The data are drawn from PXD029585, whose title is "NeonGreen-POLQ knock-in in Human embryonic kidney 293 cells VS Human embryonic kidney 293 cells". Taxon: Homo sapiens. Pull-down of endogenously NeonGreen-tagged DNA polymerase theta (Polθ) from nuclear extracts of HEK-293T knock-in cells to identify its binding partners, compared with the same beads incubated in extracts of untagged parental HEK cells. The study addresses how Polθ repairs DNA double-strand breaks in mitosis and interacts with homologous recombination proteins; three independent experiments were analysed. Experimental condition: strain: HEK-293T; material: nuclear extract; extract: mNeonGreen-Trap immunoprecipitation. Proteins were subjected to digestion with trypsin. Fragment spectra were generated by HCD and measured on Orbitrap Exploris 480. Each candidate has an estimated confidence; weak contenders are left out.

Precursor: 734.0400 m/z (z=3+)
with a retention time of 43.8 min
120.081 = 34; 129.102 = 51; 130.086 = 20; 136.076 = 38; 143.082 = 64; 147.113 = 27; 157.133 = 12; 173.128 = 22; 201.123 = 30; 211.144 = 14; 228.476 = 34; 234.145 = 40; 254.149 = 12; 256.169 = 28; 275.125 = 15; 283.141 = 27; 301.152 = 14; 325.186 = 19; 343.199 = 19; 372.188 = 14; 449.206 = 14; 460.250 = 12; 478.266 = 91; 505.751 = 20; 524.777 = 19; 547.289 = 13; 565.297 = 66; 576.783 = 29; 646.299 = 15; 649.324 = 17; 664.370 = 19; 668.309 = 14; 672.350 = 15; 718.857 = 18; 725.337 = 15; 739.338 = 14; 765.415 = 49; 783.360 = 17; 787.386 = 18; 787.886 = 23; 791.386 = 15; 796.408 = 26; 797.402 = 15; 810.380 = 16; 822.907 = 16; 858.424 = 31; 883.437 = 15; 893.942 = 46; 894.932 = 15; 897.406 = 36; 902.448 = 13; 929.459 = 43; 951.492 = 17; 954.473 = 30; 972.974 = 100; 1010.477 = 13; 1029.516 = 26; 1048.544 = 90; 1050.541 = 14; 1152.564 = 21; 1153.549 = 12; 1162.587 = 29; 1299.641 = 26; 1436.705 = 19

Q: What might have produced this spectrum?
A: AALSAAAAHHHNPWTVSPFSK (99%)

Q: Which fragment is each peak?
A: imm(F) at 120.081; y1-H2O at 129.102; y1-NH3 at 130.086; b2 at 143.082; y1 at 147.113; int(LS-CO) at 173.128; int(LS) at 201.123; y2 at 234.145; b3 at 256.169; int(HH) at 275.125; int(SAAA) at 301.152; b4-H2O at 325.186; b4 at 343.199; y4-H2O at 460.250; y4 at 478.266; y9++ at 524.777; y5-H2O at 547.289; y5 at 565.297; b12++ at 576.783; y6 at 664.370; y12++ at 718.857; y7 at 765.415; y13++ at 787.386; y13++ isotope at 787.886; y14++ at 822.907; y15++ at 858.424; y16++ at 893.942; y17++ at 929.459; y8 at 951.492; y18++ at 972.974; y19++ at 1029.516; y9 at 1048.544; b12 at 1152.564; y10 at 1162.587; y11 at 1299.641; y12 at 1436.705

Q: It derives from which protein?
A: Endothelial transcription factor GATA-2 (GATA2, P23769), residues 103 to 123.

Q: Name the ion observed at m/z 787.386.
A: That's y13++ at m/z 787.386, in other words the last 13 residues (HHHNPWTVSPFSK), charge 2+.

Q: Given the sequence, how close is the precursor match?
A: By calculation the m/z is 734.0397, which means an error of +0.4 ppm.

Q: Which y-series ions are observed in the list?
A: y1, y2, y4, y5, y6, y7, y8, y9, y10, y11, y12, y13, y14, y15, y16, y17, y18 and y19.